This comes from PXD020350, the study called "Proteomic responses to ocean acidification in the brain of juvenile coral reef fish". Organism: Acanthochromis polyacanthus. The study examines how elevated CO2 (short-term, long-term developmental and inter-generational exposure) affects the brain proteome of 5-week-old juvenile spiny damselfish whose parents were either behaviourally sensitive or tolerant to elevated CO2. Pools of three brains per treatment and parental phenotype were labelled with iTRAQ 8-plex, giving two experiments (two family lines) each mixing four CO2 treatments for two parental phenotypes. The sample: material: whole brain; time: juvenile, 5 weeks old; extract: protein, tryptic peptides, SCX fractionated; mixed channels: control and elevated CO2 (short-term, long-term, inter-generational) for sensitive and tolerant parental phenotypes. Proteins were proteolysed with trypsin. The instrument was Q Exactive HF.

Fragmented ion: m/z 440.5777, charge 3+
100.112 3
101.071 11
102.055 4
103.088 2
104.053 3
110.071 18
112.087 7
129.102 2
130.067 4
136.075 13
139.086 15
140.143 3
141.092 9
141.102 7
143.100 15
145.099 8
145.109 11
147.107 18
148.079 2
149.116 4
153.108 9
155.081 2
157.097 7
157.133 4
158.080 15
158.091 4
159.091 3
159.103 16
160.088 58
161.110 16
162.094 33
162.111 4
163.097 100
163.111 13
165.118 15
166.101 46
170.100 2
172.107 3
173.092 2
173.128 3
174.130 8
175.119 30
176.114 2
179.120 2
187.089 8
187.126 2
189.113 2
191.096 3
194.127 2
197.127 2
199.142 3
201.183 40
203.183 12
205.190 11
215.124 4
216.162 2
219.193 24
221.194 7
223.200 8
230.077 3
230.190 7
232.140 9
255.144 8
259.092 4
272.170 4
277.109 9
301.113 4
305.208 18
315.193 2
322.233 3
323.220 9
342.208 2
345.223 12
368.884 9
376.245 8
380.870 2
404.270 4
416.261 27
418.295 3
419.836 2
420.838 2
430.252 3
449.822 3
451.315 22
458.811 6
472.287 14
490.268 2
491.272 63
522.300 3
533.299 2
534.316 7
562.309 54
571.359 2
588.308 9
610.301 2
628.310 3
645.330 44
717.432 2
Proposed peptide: [iTRAQ8plex]-ADAIGGDALGR
Estimated confidence: very high
Other contenders: -
Calculated monoisotopic mass: 1318.7148 Da
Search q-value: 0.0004
Protein match: Hemoglobin embryonic subunit alpha-like (A0A3Q1GVW1)
Taxon: Acanthochromis polyacanthus
Neutral mass: 1318.711 Da
Ion assignments:
imm(R-NH3) 112.087
y1-NH3 158.091
y1 175.119
internal-GGD 230.077
y2 232.140
internal-GGDA 301.113
y3 345.223
b1 376.245
y4 416.261
b2 491.272
a3 534.316
b3 562.309
y6 588.308
y7 645.330